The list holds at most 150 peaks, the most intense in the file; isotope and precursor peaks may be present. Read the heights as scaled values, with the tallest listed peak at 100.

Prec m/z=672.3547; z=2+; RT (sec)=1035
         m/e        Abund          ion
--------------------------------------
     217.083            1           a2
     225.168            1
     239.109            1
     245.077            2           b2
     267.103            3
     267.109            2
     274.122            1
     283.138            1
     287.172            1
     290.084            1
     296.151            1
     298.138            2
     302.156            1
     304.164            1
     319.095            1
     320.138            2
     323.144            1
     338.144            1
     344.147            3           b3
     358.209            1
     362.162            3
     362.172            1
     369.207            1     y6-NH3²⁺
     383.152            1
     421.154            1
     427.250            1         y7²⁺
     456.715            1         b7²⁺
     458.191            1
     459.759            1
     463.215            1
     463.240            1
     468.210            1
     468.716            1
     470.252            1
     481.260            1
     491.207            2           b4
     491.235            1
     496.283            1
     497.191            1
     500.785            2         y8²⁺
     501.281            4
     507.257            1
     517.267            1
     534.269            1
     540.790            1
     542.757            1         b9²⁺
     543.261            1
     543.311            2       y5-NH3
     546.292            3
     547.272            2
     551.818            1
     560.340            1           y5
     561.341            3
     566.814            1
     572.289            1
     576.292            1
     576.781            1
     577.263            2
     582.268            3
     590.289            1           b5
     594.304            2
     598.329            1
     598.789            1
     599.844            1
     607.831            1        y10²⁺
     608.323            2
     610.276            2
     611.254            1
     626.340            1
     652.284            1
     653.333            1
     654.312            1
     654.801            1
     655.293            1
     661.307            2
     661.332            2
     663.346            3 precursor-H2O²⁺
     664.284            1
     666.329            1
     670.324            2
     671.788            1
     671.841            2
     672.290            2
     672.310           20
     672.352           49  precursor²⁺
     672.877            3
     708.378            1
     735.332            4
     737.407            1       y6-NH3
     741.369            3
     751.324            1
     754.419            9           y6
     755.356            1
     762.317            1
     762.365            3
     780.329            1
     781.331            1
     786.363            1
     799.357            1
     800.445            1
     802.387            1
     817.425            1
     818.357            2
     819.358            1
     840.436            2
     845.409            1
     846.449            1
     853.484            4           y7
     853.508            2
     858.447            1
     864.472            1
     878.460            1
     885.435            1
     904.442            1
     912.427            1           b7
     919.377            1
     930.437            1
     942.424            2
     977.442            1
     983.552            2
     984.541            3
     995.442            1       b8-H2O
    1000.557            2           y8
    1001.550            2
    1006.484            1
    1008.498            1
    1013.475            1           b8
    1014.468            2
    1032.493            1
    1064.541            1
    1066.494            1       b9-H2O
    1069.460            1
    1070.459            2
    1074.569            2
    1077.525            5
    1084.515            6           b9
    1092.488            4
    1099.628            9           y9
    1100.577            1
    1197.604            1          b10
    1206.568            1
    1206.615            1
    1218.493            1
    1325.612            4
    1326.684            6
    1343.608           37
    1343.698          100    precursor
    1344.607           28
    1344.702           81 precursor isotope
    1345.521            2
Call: EDVFVH[Carbamidomethyl]QTAIK
Reliability: 90%
Chemical formula: C60H94N16O19 | Mass error: +5.0 ppm | Explained intensity: 53% | Stretches of unproven order: none

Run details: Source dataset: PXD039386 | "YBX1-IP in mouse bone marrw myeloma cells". organism=Mus musculus. Experimental condition: material: bone marrow myeloma cells; treatment: immunoprecipitation with anti-YBX1 antibody; extract: YBX1 immunoprecipitate, in-gel trypsin digest. Digestion protease: trypsin. MS2 spectra: CID, acquired on Q Exactive HF.